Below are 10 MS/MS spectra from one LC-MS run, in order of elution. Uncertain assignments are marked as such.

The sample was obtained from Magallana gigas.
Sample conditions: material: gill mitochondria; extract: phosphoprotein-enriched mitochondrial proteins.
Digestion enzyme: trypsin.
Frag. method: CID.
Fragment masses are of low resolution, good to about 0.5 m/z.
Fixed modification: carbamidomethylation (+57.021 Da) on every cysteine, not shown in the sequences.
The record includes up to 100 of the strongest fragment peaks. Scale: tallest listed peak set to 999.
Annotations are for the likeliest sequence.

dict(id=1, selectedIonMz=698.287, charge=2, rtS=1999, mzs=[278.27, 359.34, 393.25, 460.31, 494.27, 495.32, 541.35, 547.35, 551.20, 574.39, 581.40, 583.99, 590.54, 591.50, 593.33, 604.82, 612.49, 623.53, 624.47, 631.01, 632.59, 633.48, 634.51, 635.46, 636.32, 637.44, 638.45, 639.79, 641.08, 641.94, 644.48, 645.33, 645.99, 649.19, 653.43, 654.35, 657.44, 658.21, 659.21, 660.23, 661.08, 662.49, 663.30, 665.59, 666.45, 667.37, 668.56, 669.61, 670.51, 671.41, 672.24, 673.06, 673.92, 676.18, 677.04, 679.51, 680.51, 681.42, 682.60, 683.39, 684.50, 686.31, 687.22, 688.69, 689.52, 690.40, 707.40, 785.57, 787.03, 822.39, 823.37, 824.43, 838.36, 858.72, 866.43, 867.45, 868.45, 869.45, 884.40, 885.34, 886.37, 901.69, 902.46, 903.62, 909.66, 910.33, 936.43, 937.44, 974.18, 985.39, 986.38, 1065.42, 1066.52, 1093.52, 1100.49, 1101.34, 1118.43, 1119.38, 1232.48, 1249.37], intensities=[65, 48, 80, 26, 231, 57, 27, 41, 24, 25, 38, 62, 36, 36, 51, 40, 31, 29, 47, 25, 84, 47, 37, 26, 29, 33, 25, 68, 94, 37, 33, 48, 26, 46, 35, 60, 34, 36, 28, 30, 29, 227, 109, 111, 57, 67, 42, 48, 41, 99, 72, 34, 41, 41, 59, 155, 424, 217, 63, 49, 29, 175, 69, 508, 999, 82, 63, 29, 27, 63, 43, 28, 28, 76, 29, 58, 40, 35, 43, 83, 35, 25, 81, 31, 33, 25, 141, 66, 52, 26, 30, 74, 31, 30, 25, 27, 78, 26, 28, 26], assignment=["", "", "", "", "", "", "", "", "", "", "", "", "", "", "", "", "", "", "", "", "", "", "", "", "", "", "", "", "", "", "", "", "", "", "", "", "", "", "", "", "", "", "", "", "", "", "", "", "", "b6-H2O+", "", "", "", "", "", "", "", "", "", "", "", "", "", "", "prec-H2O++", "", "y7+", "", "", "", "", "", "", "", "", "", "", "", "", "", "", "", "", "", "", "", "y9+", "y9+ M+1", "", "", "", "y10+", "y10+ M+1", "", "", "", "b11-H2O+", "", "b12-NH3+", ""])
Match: ESNEDNGMSGDLK
How sure: 0.30
Alternatives: something unlisted (0.70)

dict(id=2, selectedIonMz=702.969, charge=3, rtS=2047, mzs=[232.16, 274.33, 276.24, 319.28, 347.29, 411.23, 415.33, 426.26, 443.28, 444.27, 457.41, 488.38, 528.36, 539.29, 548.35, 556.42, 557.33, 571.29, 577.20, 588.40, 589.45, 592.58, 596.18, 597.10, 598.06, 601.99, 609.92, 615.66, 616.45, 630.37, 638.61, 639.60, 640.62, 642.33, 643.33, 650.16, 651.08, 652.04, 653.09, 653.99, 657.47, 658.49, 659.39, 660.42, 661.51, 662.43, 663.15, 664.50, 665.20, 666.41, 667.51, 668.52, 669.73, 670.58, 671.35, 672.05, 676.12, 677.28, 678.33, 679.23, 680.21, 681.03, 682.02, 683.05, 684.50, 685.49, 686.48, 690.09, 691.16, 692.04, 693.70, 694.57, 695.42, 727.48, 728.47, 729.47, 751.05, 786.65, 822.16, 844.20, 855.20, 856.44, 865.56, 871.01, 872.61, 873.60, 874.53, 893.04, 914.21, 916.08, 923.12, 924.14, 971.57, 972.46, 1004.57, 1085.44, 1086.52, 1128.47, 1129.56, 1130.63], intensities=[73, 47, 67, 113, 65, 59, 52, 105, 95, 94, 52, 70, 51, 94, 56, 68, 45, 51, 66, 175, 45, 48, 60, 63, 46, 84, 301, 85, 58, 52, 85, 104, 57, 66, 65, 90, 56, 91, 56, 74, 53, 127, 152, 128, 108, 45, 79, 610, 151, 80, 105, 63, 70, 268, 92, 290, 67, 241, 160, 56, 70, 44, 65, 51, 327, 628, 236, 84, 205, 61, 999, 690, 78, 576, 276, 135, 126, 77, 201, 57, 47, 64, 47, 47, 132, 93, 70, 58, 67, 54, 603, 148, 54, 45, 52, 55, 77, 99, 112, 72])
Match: no reliable match

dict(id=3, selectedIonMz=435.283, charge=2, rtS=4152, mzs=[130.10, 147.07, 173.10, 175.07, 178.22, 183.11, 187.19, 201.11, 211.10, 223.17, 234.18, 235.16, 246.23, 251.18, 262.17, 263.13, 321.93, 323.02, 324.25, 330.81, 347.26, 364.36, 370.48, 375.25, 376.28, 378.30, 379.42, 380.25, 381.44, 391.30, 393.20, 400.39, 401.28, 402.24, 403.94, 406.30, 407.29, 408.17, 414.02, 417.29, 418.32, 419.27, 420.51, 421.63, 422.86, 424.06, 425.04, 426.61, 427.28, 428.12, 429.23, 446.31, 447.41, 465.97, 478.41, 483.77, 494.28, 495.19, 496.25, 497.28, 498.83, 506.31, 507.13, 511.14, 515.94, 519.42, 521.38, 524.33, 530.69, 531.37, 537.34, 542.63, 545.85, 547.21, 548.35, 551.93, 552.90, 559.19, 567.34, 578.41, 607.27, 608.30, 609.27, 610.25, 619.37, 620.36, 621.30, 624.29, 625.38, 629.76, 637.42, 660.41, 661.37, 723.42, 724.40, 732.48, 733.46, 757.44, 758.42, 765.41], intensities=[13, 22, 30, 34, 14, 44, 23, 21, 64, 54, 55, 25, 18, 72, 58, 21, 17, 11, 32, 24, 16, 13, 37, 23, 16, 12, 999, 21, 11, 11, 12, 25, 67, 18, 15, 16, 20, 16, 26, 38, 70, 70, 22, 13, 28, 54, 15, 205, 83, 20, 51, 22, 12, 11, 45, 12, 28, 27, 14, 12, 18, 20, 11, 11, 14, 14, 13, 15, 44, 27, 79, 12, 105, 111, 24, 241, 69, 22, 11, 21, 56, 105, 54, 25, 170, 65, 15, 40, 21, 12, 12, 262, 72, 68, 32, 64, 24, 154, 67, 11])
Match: no reliable match

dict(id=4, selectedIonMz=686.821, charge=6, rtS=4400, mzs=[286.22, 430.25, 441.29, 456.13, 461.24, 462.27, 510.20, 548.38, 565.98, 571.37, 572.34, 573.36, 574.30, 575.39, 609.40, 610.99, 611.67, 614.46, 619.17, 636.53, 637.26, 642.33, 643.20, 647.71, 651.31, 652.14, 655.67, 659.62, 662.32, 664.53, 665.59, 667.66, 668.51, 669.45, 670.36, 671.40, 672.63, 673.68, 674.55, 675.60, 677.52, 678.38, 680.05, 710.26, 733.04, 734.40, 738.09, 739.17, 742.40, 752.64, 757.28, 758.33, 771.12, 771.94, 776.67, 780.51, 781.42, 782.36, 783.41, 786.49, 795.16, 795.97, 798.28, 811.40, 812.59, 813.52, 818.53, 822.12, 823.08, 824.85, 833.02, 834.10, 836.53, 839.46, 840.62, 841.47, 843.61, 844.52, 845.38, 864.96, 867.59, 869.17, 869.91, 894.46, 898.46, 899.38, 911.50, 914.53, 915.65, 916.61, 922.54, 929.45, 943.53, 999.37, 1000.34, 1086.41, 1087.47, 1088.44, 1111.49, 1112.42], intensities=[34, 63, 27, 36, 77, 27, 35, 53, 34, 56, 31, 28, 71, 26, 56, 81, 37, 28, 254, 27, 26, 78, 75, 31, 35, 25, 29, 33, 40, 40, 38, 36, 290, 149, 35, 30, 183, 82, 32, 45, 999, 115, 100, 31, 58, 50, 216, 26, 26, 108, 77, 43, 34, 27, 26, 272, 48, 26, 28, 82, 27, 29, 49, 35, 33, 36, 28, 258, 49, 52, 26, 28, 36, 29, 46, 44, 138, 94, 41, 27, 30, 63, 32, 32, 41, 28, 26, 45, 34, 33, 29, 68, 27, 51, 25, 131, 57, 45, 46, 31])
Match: no confident match

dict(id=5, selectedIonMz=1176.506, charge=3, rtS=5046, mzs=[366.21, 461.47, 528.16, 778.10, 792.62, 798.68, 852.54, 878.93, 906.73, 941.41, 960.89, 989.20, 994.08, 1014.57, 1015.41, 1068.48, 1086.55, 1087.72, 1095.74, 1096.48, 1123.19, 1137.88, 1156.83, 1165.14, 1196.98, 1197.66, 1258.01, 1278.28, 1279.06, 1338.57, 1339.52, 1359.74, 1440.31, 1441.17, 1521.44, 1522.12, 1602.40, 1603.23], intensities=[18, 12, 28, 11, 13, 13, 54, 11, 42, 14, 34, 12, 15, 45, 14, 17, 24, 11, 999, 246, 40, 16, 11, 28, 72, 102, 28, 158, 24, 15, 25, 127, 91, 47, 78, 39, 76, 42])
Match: no peptide assigned

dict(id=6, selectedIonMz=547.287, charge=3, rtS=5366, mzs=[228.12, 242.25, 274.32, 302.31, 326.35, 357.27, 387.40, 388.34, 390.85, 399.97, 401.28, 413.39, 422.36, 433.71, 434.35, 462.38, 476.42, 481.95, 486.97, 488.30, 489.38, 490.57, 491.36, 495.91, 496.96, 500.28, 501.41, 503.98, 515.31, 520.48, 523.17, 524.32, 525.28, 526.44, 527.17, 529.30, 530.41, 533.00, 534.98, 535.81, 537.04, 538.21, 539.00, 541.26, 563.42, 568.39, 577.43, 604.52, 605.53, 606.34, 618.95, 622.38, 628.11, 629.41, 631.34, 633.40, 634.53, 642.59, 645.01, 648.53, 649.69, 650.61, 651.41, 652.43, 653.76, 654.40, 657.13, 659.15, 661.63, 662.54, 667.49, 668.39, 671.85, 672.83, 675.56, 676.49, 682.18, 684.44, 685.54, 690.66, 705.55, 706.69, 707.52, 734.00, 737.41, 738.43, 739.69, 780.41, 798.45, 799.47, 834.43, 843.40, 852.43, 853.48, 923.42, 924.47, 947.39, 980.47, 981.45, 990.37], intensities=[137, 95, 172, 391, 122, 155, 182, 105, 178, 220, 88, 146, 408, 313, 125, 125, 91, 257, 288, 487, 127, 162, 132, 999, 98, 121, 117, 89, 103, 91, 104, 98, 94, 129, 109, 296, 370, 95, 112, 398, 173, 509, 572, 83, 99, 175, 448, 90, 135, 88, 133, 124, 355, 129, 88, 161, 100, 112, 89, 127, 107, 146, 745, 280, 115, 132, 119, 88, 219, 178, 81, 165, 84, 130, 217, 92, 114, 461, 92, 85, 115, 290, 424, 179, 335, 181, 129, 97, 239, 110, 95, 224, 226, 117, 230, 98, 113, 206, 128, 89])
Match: not identified

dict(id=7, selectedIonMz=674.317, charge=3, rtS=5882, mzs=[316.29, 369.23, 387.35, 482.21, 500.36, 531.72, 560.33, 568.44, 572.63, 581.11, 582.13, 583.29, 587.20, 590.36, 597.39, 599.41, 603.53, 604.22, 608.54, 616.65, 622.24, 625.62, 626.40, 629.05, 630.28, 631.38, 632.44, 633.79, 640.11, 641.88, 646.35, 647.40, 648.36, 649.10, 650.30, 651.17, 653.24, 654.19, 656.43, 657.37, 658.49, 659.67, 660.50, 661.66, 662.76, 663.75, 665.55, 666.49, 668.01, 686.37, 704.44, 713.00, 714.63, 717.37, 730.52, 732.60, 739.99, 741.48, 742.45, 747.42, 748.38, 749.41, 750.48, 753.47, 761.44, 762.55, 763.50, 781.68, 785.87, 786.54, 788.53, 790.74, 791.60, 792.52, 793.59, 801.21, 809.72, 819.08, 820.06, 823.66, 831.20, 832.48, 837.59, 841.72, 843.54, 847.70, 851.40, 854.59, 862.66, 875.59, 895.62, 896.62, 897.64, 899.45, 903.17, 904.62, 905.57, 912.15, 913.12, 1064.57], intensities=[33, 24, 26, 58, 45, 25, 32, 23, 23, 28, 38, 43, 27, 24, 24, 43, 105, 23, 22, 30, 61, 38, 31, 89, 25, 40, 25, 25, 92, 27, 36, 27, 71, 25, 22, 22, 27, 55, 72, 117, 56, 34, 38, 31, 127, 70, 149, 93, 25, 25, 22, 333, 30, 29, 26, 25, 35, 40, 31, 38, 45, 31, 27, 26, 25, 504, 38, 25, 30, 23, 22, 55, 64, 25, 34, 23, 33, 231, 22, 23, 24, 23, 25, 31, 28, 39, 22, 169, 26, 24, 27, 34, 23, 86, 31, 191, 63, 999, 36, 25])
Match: no confident match

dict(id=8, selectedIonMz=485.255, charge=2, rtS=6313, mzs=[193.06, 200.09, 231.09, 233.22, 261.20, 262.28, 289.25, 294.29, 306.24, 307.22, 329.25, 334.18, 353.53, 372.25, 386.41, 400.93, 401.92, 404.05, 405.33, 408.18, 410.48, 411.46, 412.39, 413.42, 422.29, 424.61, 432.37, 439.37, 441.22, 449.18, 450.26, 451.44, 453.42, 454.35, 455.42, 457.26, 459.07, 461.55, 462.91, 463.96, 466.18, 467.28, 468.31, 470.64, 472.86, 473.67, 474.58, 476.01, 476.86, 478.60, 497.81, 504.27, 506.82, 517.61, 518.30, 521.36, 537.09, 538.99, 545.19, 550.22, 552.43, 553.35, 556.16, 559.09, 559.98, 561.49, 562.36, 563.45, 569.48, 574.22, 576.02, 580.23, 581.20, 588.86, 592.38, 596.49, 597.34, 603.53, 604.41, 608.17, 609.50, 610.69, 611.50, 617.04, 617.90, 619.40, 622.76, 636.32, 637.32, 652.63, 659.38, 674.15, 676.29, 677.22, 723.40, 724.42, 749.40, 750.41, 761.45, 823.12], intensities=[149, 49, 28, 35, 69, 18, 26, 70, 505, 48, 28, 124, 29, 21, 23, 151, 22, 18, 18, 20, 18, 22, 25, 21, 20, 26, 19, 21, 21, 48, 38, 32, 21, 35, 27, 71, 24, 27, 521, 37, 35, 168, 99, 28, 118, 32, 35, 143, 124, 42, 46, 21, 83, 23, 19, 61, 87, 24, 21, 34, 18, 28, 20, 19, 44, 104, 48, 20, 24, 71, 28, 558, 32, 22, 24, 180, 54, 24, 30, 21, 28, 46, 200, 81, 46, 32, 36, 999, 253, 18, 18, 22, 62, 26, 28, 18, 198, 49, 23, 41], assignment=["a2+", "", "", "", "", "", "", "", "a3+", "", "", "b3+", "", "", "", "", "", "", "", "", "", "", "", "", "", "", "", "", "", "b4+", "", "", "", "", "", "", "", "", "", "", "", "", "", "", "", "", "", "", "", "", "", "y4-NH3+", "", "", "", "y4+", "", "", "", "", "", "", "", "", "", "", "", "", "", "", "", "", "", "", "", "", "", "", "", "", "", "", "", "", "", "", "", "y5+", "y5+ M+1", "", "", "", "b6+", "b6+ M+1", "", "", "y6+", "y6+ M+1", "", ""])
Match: YGLDVKM(ox)K
How sure: 0.80
Alternatives: something unlisted (0.20)

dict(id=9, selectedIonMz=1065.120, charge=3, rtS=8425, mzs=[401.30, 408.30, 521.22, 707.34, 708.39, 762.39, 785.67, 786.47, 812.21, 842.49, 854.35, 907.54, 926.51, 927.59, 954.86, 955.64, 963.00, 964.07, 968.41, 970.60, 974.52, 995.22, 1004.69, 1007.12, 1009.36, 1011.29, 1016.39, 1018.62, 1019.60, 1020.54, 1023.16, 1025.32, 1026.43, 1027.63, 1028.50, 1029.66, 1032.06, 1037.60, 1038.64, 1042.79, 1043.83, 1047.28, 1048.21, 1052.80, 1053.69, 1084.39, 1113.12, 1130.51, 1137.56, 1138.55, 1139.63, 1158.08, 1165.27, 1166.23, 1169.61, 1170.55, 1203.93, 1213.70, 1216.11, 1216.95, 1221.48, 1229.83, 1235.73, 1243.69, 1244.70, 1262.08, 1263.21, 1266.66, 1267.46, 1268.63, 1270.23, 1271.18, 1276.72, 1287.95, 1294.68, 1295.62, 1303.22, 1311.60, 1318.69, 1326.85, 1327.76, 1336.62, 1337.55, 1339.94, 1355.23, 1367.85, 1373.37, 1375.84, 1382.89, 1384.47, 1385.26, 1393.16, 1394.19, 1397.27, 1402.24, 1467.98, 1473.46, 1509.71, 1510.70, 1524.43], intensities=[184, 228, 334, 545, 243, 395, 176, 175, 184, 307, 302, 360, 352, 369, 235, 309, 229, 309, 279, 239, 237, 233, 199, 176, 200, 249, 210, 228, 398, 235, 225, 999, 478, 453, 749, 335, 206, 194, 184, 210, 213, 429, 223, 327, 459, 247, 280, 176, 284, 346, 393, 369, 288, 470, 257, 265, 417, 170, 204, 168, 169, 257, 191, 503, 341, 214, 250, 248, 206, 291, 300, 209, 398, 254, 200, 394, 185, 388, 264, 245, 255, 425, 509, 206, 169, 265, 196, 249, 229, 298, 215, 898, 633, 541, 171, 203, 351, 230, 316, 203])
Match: no confident match

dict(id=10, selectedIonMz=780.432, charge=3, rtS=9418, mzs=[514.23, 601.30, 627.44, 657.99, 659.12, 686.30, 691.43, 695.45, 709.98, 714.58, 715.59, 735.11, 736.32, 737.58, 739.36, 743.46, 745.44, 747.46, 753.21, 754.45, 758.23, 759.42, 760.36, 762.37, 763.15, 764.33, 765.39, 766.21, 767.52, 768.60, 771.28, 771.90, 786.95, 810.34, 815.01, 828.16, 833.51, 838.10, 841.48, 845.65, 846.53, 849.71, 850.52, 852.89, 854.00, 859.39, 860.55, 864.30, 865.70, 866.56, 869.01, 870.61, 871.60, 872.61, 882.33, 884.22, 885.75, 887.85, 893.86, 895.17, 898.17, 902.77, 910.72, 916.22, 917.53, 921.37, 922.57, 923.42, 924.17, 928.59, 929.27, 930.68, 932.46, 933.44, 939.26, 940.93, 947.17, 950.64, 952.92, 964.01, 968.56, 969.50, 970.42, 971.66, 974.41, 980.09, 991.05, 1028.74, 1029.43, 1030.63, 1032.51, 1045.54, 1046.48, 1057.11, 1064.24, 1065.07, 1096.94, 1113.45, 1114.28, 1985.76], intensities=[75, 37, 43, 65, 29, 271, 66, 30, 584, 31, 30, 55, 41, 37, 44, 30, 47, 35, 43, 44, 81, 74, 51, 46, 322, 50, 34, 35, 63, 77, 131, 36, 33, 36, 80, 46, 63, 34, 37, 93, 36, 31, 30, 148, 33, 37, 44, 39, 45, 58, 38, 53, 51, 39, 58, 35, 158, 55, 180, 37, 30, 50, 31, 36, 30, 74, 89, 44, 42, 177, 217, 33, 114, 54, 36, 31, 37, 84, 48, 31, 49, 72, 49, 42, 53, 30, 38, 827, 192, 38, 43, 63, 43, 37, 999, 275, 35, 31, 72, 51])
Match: unidentified